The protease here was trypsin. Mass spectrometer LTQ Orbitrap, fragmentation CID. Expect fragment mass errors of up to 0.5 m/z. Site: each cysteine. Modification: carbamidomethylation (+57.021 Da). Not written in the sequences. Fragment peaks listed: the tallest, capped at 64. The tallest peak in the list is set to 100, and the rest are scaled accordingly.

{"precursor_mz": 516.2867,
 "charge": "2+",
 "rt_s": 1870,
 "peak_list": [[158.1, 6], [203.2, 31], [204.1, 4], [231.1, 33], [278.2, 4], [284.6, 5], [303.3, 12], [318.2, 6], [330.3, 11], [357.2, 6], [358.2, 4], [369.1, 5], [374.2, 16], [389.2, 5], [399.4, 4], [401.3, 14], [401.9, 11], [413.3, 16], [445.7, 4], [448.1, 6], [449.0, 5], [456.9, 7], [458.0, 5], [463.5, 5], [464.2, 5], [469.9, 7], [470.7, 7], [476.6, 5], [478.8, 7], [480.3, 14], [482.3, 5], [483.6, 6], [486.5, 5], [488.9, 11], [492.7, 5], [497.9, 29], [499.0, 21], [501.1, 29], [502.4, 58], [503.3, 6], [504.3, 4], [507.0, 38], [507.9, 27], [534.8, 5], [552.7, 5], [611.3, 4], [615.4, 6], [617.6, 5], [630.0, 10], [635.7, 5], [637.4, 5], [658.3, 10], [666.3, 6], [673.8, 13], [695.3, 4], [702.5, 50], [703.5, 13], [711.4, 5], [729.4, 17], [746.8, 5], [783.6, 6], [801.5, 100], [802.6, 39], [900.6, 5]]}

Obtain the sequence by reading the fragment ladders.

The precursor is at m/z 516.2867, its charge is 2+, and its neutral mass is 1030.559 Da.

The y ions, taken from the C-terminus, build up from water plus a proton (19.018):
y 303.3: +284.3 = maybe F + H, or H + M(+15.99), or K/Q + R; order not shown
y 374.2: +70.9 = A
y 502.4: +128.2 = K/Q
y 615.4: +113.0 = L/I
y 702.5: +87.1 = S
y 801.5: +99.0 = V
y 900.6: +99.1 = V
Subtracting the last y ion from MH+: 131.0 = M

The b ions, taken from the N-terminus, build up from a proton (1.007):
b2 231.1: +230.1 = maybe D + D, or E + T, or M + V; order not shown
b3 330.3: +99.2 = V
b 658.3: +328.0 = residues not identified by this step
b 729.4: +71.1 = A
Gap from the last b ion to MH+ - H2O: 284.2 = maybe F + H, or H + M(+15.99), or K/Q + R; order not shown

Sequence with mass gaps: MVVSL(K/Q)A[284.3]. L is written for L/I.

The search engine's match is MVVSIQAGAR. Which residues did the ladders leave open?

284.3 Da is GAR, whose residues add up to 284.160.
The whole peptide comes to 1030.559 Da, against 1030.559 measured.

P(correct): 0.99
Fragment assignments:
m/z 158.1: y1-NH3+
m/z 203.2: a2+
m/z 231.1: b2+
m/z 303.3: y3+
m/z 330.3: b3+
m/z 357.2: y4-NH3+
m/z 374.2: y4+
m/z 389.2: a4+
m/z 399.4: b4-H2O+
m/z 401.3: y8++
m/z 502.4: y5+
m/z 503.3: y5+ M+1
m/z 507.0: precursor-H2O++
m/z 615.4: y6+
m/z 658.3: b6+
m/z 702.5: y7+
m/z 703.5: y7+ M+1
m/z 711.4: b7-H2O+
m/z 729.4: b7+
m/z 783.6: y8-H2O+
m/z 801.5: y8+
m/z 802.6: y8+ M+1
m/z 900.6: y9+